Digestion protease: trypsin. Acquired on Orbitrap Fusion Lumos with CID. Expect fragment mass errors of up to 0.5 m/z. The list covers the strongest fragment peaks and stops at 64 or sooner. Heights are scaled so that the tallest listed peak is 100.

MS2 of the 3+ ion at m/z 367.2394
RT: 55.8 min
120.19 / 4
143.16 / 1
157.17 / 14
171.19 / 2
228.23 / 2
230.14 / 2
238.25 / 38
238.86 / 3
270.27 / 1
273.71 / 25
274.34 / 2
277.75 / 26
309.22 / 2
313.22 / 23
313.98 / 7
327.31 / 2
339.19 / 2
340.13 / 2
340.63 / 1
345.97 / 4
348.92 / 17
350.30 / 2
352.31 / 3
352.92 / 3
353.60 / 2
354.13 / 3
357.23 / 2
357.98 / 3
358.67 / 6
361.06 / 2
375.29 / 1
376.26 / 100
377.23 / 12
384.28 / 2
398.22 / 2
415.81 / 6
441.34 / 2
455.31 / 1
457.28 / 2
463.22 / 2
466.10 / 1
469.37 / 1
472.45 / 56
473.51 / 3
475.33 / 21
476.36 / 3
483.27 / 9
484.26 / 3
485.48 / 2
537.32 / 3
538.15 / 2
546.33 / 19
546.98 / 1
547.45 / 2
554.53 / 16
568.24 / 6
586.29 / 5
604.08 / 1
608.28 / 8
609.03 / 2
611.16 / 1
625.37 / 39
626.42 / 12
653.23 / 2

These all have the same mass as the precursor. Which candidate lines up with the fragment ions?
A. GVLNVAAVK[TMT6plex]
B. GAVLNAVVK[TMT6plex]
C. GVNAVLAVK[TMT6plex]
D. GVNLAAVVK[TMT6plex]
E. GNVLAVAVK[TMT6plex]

Answer: A

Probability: 99%
Fragment assignments:
* 376.26 = y1+ +K[TMT6plex]
* 475.33 = y2+ +V
* 238.25 = y2++
* 546.33 = y3+ +A
* 273.71 = y3++
* 309.22 = y4++ +A
* 358.67 = y5++ +V
* 415.81 = y6++ +N
* 472.45 = y7++ +L
* 157.17 = b2+ +GV
* 483.27 = b5+ +LNV
* 277.75 = b6++ +A
* 625.37 = b7+ +A
* 313.22 = b7++
* 537.32 = b6-NH3+
* 608.28 = b7-NH3+
* 377.23 = y1+ M+1
* 476.36 = y2+ M+1
* 484.26 = b5+ M+1
* 626.42 = b7+ M+1